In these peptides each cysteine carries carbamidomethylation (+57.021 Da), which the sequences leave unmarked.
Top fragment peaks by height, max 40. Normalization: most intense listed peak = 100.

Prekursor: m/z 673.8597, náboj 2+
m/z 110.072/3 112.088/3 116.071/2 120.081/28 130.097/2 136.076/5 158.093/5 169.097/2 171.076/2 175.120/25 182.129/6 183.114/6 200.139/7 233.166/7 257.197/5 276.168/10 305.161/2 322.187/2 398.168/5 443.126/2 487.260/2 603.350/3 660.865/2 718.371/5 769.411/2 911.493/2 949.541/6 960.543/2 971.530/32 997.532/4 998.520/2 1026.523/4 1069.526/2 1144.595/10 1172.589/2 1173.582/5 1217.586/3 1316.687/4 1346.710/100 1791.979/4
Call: IFDSGLGISIFR plus a sodium ion in place of a proton (+21.982 Da), site not determined
How sure: uncertain, 40%
Could also be: something else (uncertain, 60%)
Fragment annotation: 1346.710 p+, 120.081 immonium F, 175.120 y1+, 1144.595 a11+, 233.166 a2+, 949.541 y9+, 398.168 b3+, 158.093 y1-NH3+, 112.088 immonium R-NH3, 1172.589 b11+, 322.187 y2+, 1069.526 y10-NH3+, 305.161 y2-NH3+

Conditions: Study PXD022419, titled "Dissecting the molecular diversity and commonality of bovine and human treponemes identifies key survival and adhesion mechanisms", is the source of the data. Sample details: material: cell pellet. The sample was digested using trypsin. Run on Q Exactive.